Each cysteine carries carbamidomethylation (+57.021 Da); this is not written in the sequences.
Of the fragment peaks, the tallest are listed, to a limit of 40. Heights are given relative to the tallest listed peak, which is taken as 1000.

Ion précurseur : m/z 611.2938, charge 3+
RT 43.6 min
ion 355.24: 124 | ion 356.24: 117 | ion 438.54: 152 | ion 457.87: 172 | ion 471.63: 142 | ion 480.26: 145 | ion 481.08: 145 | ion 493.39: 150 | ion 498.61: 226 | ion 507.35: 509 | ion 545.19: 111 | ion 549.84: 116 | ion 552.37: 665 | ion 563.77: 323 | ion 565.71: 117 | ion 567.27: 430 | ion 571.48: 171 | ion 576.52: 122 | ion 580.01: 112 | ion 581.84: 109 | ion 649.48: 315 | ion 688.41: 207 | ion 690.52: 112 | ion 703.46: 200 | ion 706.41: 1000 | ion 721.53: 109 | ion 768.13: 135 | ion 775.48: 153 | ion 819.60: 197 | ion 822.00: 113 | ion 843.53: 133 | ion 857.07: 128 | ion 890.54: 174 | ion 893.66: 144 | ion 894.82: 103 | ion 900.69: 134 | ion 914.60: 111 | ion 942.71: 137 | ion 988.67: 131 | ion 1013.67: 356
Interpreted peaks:
* 706.41 = y7
* 507.35 = b9(2+)
* 1013.67 = b9
* 563.77 = b10(2+)
* 649.48 = y6
* 498.61 = b9-H2O(2+)
* 688.41 = y7-H2O
* 819.60 = y8
* 890.54 = y9
* 775.48 = b15(2+)
* 942.71 = b8
* 843.53 = b7
* 857.07 = b16(2+)
Ranked matches:
- IFFHLNAVALGDGGHYT (prob. 99%)
Molecular formula: C86H122N22O23
Theoretical neutral mass: 1830.9053 Da
Precursor mass error: -24.9 ppm
Bonds covered: 7 of 16
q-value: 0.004
Protein match: Alpha-1B-glycoprotein (A1BG, P04217)
Location: 262-278
Precursor neutral mass: 1830.860 Da

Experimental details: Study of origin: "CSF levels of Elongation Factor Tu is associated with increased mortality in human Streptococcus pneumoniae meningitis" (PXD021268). The biological source of the sample is Homo sapiens. Conditions of this sample: material: cerebrospinal fluid; clinical group: pneumococcal meningitis; time: hospital admission, before antibiotics. enzyme=trypsin. Instrument: LTQ Orbitrap, CID. Fragment tolerance: 0.5 m/z.